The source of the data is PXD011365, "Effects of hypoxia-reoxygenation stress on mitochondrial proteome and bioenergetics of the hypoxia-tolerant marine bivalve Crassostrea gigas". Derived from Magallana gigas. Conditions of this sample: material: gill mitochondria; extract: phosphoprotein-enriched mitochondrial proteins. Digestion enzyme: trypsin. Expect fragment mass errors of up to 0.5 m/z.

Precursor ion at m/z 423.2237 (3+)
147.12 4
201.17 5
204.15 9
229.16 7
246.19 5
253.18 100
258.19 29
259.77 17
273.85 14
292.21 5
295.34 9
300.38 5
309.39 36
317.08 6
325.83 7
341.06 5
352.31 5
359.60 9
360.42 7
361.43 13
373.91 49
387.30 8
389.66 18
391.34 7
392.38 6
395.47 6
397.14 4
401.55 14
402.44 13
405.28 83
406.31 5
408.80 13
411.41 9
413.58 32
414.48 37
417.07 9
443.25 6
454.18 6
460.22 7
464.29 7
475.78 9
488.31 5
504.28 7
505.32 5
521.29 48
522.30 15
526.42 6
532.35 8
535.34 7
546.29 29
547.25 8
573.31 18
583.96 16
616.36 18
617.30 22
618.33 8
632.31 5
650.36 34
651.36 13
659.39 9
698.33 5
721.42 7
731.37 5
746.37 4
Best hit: M[Oxidation]REIAEGFLGK at M+1 (confidence 85%) or TKTQSADEFLK (confidence 10%)
More than one peptide fits the precursor and some of the fragments.
Modified residues: oxidation on M1
Theoretical neutral mass: 1265.6438 Da
Explained intensity: 46%
Bonds covered: 7 of 10
Observed mass: 1266.649 Da (M+1 peak)
Labelled peaks (top candidate): y1+ (147.12), y2+ (204.15), b4++ (273.85), b5++ (309.39), y6++ (325.83), y7++ (361.43), b6++ (373.91), a3+ (405.28), p-H2O+++ (417.07), y4+ (464.29), b8++ (475.78), y5+ (521.29), y5+ isotope (522.30), b9++ (532.35), b4+ (546.29), b4+ isotope (547.25), b5+ (617.30), b5+ isotope (618.33), y6+ (650.36), y6+ isotope (651.36), y7+ (721.42), b6+ (746.37)